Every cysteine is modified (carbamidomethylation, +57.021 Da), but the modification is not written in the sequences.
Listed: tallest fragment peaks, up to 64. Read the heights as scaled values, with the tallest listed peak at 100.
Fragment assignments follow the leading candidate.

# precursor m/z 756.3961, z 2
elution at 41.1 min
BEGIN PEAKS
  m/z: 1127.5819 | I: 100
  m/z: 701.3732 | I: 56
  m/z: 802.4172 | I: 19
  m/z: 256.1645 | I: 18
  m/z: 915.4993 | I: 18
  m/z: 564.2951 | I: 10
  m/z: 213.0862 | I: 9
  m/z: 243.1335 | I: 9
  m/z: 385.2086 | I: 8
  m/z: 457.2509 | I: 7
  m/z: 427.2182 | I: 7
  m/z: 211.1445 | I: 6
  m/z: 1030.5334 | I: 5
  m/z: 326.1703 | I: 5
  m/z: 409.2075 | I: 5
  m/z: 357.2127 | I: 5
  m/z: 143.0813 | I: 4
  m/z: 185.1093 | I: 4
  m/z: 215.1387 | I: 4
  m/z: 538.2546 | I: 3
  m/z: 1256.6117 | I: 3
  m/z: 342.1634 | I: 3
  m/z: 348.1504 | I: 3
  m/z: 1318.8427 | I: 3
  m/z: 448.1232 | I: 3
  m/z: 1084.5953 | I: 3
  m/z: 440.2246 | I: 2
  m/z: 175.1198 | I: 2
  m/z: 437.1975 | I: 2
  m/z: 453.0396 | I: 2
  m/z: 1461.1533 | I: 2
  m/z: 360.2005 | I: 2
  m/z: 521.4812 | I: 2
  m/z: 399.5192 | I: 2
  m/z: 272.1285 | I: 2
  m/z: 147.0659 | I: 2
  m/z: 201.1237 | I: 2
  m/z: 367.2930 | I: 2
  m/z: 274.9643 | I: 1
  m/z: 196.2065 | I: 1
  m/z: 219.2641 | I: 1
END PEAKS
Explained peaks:
| m/z | ion |
|---|---|
| 175.1198 | y1 |
| 360.2005 | y3 |
| 457.2509 | y4 |
| 701.3732 | y6 |
| 802.4172 | y7 |
| 915.4993 | y8 |
| 1030.5334 | y9 |
| 1127.5819 | y10 |
| 564.2951 | y10^2 |
| 1256.6117 | y11 |
| 143.0813 | b2 |
| 256.1645 | b3 |
| 385.2086 | b4 |
| 440.2246 | y4-17 |
| 357.2127 | a4 |
| 213.0862 | int. PD |
| 215.1387 | int. LT |
| 243.1335 | int. LE |
| 326.1703 | int. PDL |
| 427.2182 | int. PDLT |
Putative peptide: AALEPDLTPFPANR
Reliability: almost certain, 99%
Modifications: none; Precursor error: -0.2 ppm; Backbone bonds with an ion: 10 of 13; Protein: (thale cress) hypothetical protein (At4g05400, A0A384LFU6)

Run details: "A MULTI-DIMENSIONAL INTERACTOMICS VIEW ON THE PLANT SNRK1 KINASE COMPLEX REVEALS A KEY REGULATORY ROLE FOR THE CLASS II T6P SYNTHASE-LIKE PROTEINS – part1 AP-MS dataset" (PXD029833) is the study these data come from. Sample organism: Arabidopsis thaliana. Protein digestion was performed with trypsin.